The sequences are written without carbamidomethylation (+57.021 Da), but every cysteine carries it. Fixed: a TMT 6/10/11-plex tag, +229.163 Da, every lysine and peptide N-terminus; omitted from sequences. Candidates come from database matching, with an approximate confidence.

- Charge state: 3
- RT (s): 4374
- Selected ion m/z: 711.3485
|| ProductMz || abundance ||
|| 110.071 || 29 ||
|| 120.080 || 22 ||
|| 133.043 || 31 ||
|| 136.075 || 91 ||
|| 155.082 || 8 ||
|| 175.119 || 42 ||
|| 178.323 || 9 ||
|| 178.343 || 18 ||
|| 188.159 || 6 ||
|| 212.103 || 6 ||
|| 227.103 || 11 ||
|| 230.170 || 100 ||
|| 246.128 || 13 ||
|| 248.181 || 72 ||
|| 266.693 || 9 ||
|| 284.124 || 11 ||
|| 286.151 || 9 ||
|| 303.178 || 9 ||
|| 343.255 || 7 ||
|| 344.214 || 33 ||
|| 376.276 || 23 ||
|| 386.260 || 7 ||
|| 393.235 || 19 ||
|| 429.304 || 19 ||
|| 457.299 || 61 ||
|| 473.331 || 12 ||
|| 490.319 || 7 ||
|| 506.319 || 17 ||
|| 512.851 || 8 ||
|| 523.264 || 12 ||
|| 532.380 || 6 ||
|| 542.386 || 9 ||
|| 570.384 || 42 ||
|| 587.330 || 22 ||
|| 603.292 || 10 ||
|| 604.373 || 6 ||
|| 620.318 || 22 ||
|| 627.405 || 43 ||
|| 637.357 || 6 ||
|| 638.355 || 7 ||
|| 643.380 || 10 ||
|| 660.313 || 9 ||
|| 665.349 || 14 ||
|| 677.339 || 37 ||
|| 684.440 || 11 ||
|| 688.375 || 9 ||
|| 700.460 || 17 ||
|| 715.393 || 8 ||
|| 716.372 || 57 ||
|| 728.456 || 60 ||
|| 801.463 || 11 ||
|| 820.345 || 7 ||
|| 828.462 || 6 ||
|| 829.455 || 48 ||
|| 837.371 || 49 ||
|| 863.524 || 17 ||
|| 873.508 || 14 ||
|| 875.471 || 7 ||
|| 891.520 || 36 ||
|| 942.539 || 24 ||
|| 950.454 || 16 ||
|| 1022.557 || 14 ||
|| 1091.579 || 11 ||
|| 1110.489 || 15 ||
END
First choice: NLIGTYMCICGPGYQR, 0.99
Monoisotopic mass: 2131.0216 Da
Matched intensity: 60%
Organism: Homo sapiens
Measured neutral mass: 2131.024 Da
What each peak is: {"imm(C(cam))": 133.043, "imm(Y)": 136.075, "GP internal": 155.082, "y1": 175.119, "GPG internal": 212.103, "cleaved tag": 230.170, "y2-NH3": 286.151, "y2": 303.178, "b1": 344.214, "a2": 429.304, "b2": 457.299, "y4": 523.264, "a3": 542.386, "b3": 570.384, "y5-NH3": 603.292, "y5": 620.318, "b4": 627.405, "y6-NH3": 660.313, "y6": 677.339, "a5": 700.460, "b5": 728.456, "y7-NH3": 820.345, "y7": 837.371, "a6": 863.524, "b6-H2O": 873.508, "b6": 891.520, "y8": 950.454, "b7": 1022.557, "y9": 1110.489}

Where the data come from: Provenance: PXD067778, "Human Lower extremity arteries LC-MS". Sample: Homo sapiens. The sample: material: lower extremity artery. The peptides result from digestion with trypsin. For these measurements the instrument was TripleTOF 5600 and fragmentation was done by HCD.